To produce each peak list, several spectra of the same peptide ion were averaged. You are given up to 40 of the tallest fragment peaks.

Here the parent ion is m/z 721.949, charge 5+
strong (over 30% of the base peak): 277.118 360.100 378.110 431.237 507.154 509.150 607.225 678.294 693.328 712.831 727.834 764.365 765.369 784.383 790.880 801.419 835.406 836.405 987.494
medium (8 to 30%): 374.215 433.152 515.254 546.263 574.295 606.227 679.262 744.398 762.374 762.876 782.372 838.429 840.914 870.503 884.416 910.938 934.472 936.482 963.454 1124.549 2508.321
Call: TSEDPRFHAGQEVLLTGWGVGEN(+0.98)HWGGLAEQAR (0.90)
Chemical formula: C158H233N47O51
Matched intensity: 32%
Cleavages seen: 13 of 32
Protein match: Probable acrylyl-CoA reductase AcuI (acuI, P26646)
Location: 71-103
Identified fragments: 374.215 (y3), 574.295 (y5), 744.398 (y7), 801.419 (y8), 987.494 (y9), 1124.549 (y10), 762.876 (y14++), 884.416 (y16++), 963.454 (y18++), 433.152 (b4), 678.294 (b12++), 727.834 (b13++), 784.383 (b14++), 840.914 (b15++), 782.372 (y15-H2O++), 910.938 (b17-H2O++)

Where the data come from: Sample origin: Escherichia coli. The peptide ions were fragmented by HCD.